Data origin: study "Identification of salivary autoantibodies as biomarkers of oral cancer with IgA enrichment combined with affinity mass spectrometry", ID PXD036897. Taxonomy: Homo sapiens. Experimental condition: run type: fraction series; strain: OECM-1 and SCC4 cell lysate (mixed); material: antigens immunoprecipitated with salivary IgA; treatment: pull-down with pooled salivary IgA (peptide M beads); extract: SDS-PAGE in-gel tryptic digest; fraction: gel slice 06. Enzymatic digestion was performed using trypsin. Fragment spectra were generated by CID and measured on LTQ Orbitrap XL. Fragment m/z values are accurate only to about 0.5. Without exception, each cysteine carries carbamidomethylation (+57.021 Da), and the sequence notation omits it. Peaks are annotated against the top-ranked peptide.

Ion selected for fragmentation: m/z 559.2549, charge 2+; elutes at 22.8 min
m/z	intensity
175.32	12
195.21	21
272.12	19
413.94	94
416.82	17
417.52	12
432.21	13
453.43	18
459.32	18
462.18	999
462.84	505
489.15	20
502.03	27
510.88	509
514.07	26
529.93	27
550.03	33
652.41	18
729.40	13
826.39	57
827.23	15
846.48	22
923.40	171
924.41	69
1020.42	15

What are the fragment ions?
826.39: y6 | 413.94: y6++ | 923.40: y7 +P | 462.18: y7++ | 510.88: y8++ +P | 195.21: b2 +PP | 846.48: b7 | 827.23: y6 isotope | 924.41: y7 isotope

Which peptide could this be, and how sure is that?
* PPPPCCHPR	very high

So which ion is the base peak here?
The ion y7++ gives the peak at m/z 462.18; it corresponds to the last 7 residues (PPCCHPR), charge 2+.